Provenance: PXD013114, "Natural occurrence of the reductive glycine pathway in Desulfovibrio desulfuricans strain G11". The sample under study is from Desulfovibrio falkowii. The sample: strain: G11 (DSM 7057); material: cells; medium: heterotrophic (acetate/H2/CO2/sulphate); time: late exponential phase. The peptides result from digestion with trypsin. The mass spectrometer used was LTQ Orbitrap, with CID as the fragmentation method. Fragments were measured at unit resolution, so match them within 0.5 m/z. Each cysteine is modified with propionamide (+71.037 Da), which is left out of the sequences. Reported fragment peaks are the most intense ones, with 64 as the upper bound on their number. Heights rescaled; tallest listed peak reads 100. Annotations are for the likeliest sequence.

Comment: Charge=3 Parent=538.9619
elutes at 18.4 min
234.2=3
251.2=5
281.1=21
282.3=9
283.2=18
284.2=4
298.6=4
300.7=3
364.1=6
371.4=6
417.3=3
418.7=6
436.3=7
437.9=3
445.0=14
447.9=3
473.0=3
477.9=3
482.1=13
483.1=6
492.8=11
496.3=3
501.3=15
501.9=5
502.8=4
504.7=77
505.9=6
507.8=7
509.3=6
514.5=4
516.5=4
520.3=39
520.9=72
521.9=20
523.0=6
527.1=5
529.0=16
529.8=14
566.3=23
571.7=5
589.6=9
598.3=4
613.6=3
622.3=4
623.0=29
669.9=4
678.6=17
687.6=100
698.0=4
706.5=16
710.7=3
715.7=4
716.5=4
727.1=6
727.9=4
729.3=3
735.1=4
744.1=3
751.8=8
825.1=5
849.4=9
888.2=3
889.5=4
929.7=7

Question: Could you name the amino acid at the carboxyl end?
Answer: That is lysine (K).

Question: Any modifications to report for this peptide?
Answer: Negative.

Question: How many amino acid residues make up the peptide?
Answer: 15 residues.

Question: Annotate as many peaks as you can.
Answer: 589.6 y5, 445.0 y8^2 +PTT, 509.3 y9^2 +E, 566.3 y11^2 +GG, 623.0 y12^2 +L, 687.6 y13^2 +E, 598.3 b6, 706.5 b13^2, 529.0 y10-H2O^2, 678.6 y13-H2O^2, 504.7 b10-H2O^2

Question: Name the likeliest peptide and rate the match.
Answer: IKELGGEPTTQKEGK (99%)

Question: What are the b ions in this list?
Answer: b6 and b13.

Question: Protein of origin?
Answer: Bacterioferritin (Defa_09500, A0ABQ0E6V6), residues 67 to 81.

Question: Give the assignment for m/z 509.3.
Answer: m/z 509.3 is due to y9^2, that is, the last 9 residues (EPTTQKEGK), charge 2+.

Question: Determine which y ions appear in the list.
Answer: y5, y8, y9, y11, y12 and y13.